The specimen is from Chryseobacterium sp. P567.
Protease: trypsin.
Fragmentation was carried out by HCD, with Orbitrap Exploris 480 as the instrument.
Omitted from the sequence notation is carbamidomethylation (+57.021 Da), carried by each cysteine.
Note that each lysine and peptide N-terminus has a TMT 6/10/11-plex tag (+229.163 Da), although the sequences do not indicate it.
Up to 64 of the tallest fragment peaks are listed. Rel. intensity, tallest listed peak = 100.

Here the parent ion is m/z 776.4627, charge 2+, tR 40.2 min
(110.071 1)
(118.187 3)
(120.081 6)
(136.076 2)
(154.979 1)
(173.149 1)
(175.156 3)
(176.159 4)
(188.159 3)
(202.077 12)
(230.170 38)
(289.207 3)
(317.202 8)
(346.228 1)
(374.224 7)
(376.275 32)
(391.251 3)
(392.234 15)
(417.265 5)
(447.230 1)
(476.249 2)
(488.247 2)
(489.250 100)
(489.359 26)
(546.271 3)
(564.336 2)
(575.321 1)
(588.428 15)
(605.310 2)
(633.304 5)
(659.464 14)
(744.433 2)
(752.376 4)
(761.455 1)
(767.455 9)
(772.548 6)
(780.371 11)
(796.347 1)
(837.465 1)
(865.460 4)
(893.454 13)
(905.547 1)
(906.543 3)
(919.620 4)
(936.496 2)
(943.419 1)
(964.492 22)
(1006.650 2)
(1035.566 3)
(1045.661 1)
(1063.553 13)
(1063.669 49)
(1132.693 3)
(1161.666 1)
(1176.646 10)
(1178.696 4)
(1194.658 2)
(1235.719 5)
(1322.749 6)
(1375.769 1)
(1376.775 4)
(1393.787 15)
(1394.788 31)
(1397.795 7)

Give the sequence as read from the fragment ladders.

The precursor's neutral mass is 1550.911 Da, given m/z 776.4627 and charge 2+.

In the y series, reading runs from the C-terminus and begins at water plus a proton (19.018):
y1 376.275: +357.257 = K(+229.16)
y2 489.359: +113.084 = L/I
y3 588.428: +99.069 = V
y4 659.464: +71.036 = A
y5 772.548: +113.084 = L/I
y6 919.620: +147.072 = F
y7 1006.650: +87.030 = S
y8 1063.669: +57.019 = G
y9 1178.696: +115.027 = a mass that would fit D
y10 1235.719: +57.023 = G
Mass difference, last y ion to MH+: 316.20 = S with the terminal +229.16

The b series is read from the N-terminus and starts from a proton (1.007):
b1 317.202: +316.195 = S with the terminal +229.16
b2 374.224: +57.022 = G
b3 489.250: +115.026 = a mass that would fit D
b4 546.271: +57.021 = G
b5 633.304: +87.033 = S
b6 780.371: +147.067 = F
b7 893.454: +113.083 = L/I
b8 964.492: +71.038 = A
b9 1063.553: +99.061 = V
b10 1176.646: +113.093 = L/I
Between the last b ion and the whole peptide (MH+ - H2O): 357.26 = K(+229.16)

Together the steps give SG[115.026]GSFLAVLK, with each open stretch written as its mass. Mass does not tell L from I, so L stands for either.

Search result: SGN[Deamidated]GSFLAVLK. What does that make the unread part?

- N[Deamidated]: calculated 115.027, observed 115.026
Its calculated mass is 1550.907 Da, and the precursor gives 1550.911.

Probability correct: 99%
Labelled peaks: 376.275 is y1+ | 489.359 is y2+ | 588.428 is y3+ | 659.464 is y4+ | 772.548 is y5+ | 919.620 is y6+ | 1006.650 is y7+ | 1063.669 is y8+ | 1178.696 is y9+ | 1235.719 is y10+ | 317.202 is b1+ | 374.224 is b2+ | 489.250 is b3+ | 546.271 is b4+ | 633.304 is b5+ | 780.371 is b6+ | 893.454 is b7+ | 964.492 is b8+ | 1063.553 is b9+ | 1176.646 is b10+ | 1045.661 is y8-H2O+ | 1161.666 is y9-NH3+ | 289.207 is a1+ | 346.228 is a2+ | 605.310 is a5+ | 752.376 is a6+ | 865.460 is a7+ | 936.496 is a8+ | 1035.566 is a9+ | 767.455 is precursor-H2O++ | 120.081 is immonium F | 230.170 is whole tag